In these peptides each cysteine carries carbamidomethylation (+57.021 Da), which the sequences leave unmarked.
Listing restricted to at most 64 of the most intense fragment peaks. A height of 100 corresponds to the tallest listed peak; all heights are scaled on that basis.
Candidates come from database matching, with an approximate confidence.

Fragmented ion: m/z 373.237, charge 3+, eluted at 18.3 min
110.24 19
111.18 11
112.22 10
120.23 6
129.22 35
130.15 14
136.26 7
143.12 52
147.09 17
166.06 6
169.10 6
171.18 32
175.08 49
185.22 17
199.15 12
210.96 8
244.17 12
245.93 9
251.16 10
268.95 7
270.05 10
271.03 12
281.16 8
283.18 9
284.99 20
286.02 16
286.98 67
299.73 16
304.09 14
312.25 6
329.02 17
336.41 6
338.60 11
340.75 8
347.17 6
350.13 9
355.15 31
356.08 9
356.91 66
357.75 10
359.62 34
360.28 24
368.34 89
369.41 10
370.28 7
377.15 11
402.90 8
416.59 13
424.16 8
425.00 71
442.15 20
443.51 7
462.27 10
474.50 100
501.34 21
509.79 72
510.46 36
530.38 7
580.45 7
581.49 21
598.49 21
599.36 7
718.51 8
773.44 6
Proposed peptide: VAVIHGPLRR 0.99
Formula: C50H88N18O11 | Monoisotopic mass: 1116.6880 Da | Share of listed intensity explained: 41% | Backbone bonds with an ion: 6 of 9 | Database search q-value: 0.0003 | Source protein: 3-methylmercaptopropionyl-CoA ligase (KEC54_23400, A0AAX3WCN0) | Organism: Methylorubrum extorquens | Measured neutral mass: 1116.689 Da | Order not fixed by the main ion series: G6-R9
Peak assignments:
175.08,y1
598.49,y5
299.73,y5^2
368.34,y6^2
425.00,y7^2
474.50,y8^2
509.79,y9^2
171.18,b2
270.05,b3
143.12,a2
110.24,immonium H
599.36,y5 M+1

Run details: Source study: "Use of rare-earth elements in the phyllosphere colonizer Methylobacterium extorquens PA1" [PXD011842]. The origin of the sample is Methylorubrum extorquens PA1. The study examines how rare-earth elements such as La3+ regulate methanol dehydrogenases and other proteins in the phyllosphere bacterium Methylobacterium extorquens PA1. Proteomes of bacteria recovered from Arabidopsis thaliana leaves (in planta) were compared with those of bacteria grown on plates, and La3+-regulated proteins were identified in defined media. The sample: strain: PA1; material: bacterial cells. Digestion protease: trypsin. Instrument: Orbitrap Fusion, HCD. Low-resolution MS/MS; allow 0.5 m/z on fragment masses.